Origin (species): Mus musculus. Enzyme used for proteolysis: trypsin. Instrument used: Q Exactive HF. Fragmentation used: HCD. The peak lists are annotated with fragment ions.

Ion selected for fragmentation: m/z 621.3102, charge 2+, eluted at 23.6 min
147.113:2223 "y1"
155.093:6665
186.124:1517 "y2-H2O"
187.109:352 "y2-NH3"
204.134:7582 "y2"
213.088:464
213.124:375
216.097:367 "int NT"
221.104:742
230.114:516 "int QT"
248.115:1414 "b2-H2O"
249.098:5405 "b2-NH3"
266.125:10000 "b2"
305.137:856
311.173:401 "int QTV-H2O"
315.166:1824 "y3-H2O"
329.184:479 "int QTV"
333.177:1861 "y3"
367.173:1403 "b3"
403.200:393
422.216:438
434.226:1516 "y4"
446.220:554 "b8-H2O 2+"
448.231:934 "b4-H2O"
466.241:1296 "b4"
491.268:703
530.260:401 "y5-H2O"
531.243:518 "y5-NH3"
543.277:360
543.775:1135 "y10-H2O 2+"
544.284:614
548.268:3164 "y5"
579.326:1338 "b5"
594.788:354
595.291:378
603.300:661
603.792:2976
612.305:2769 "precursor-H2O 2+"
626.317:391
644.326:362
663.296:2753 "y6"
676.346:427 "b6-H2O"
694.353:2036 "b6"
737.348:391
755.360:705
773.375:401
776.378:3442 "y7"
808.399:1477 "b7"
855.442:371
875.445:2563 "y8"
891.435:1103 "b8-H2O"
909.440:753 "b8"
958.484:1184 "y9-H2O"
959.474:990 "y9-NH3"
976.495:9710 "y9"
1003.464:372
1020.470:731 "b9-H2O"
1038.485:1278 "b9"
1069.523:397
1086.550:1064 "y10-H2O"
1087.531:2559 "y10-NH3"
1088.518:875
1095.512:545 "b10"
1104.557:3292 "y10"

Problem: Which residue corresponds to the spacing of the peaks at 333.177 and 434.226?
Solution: Measured gap 101.049 versus residue mass 101.048: a match to threonine (T).

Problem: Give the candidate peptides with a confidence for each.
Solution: HQTVLDNTEGK (prob. 99%)

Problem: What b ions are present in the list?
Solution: b2, b3, b4, b5, b6, b7, b8, b9 and b10.

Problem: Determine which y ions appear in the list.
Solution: y1, y2, y3, y4, y5, y6, y7, y8, y9 and y10.